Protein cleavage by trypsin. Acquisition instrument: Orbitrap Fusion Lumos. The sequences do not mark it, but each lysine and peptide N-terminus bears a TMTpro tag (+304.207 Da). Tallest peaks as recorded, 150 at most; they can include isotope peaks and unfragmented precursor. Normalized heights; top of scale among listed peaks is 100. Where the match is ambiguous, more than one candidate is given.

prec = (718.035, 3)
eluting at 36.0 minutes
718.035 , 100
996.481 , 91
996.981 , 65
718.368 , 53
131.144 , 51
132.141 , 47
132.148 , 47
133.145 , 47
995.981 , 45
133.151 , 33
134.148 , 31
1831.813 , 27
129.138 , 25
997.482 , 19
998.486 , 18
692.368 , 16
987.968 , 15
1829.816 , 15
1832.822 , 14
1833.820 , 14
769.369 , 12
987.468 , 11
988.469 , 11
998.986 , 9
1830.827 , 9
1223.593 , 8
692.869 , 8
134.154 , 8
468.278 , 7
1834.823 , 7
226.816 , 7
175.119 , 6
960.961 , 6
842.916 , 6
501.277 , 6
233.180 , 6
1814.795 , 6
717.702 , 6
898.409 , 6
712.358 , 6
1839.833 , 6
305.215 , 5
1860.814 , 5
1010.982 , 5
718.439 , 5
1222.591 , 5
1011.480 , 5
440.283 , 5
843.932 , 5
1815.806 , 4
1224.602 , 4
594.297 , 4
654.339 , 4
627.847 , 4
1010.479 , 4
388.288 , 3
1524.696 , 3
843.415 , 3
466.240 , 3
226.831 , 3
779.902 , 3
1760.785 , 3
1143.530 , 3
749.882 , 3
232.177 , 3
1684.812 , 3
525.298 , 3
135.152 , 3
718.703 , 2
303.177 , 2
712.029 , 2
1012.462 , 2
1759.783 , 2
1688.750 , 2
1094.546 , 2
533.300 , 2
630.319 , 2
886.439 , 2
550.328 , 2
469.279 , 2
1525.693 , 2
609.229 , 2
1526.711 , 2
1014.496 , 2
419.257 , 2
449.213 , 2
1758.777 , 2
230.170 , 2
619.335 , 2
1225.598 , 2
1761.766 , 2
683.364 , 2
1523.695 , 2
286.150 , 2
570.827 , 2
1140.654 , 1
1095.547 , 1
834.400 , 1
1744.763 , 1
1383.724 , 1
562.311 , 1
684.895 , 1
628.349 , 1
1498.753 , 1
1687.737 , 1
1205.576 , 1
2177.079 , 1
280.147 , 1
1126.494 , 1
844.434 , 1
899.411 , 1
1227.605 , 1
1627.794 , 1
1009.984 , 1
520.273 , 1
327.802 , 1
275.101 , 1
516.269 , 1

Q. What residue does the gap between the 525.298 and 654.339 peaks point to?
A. The separation is 129.041, consistent with glutamate (E) at residue mass 129.043.

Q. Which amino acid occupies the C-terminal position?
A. It is arginine (R).

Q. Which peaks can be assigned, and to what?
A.
ion	m/z
y1	175.12
y2	303.18
y3	466.24
y4	594.30
y6^2+	570.83
y7^2+	627.85
y8	1383.72
y8^2+	692.37
y9	1498.75
y9^2+	749.88
y10	1627.79
y11	1684.81
y11^2+	842.92
b1	468.28
b2	525.30
b3	654.34
b4	769.37
b5	898.41
b7	1126.49
b8^2+	779.90
b9^2+	843.93
y2-NH3	286.15
y3-NH3	449.21
y6-NH3^2+	562.31
y7-NH3^2+	619.34
y8-H2O^2+	683.36
y11-NH3^2+	834.40
a1	440.28
precursor-H2O^3+	712.03
precursor-NH3^3+	712.36
precursor^3+	718.04
whole tag	305.22
reporter	129.14
reporter	131.14
reporter	132.14
reporter	132.15
reporter	133.15
reporter	133.15
reporter	134.15
reporter	134.15
reporter	135.15
b1 iso1	469.28
y7^2+ iso1	628.35
y8^2+ iso1	692.87
precursor^3+ iso1	718.37
precursor^3+ iso2	718.70
y11^2+ iso1	843.42
b9^2+ iso1	844.43
b5 iso1	899.41

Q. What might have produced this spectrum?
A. YGEDENNKQYQR
Assignment confidence: confident